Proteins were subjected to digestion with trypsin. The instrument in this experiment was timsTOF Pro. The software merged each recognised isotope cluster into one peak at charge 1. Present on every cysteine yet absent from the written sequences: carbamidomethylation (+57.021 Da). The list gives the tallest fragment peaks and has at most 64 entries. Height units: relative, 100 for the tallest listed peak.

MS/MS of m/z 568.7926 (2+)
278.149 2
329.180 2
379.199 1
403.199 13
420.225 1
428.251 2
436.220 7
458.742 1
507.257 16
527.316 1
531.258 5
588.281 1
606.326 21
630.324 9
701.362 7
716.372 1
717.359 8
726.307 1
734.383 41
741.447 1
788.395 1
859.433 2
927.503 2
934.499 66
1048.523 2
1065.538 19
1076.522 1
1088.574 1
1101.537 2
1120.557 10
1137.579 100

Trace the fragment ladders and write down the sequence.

Precursor neutral mass is 1135.571 Da (m/z 568.7926, charge state 2+).

y series (read from the C-terminus; start 19.018, water plus a proton):
y2 278.149: +259.131 = possibly K + M
y3 379.199: +101.050 = T
y4 436.220: +57.021 = G
y5 507.257: +71.037 = A
y6 606.326: +99.069 = V
y7 734.383: +128.057 = Q
y(n) 934.499: +200.116 = possibly L/I + S, or T + V
y(n) 1065.538: +131.039 = M
From the last y ion to the intact peptide (MH+): 71.04 = A

b ions read from the N-terminal end; the starting point is a proton (1.007):
b(n) 403.199: +402.192 = a gap that this step does not resolve
b(n) 531.258: +128.059 = Q
b(n) 630.324: +99.066 = V
b(n) 701.362: +71.038 = A
b(n) 859.433: +158.071 = possibly A + S, or G + T
Remaining mass between the last b ion and MH+ - H2O: 259.13 = possibly K + M

Together the steps give AM(200.116 Da)QVAGT(259.131 Da), with each open stretch written as its mass.

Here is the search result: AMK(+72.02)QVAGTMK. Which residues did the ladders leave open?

- K(+72.02): calculated 200.116, observed 200.116
- MK: calculated 259.135, observed 259.131
Its calculated mass is 1135.573 Da, and the precursor gives 1135.571.

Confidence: 0.90
Peak annotations:
278.149 y2
379.199 y3
436.220 y4
507.257 y5
606.326 y6
734.383 y7
934.499 y8
1065.538 y9
403.199 b3
531.258 b4
630.324 b5
701.362 b6
859.433 b8
716.372 y7-H2O
717.359 y7-NH3
329.180 K(+72.02)Q internal
428.251 K(+72.02)QV internal